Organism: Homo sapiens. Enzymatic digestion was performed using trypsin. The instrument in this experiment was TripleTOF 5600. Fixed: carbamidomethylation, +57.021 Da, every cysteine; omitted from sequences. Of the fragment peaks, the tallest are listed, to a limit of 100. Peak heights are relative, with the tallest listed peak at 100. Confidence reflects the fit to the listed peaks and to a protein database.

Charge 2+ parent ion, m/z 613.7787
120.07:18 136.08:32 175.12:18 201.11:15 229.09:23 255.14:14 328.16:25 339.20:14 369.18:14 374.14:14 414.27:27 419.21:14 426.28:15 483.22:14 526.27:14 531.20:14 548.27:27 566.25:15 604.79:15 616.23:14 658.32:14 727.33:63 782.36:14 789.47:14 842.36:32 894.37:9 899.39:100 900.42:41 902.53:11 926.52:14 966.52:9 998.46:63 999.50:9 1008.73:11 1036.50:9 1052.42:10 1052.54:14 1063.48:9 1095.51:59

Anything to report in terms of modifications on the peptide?
Nope.

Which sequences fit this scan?
MPVGDFFEER (0.99)

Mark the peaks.
y1 (175.12); y5 (727.33); y6 (842.36); y7 (899.39); y8 (998.46); y9 (1095.51); y9++ (548.27); b3 (328.16); b9 (1052.42); a2 (201.11); internal PVGD (369.18)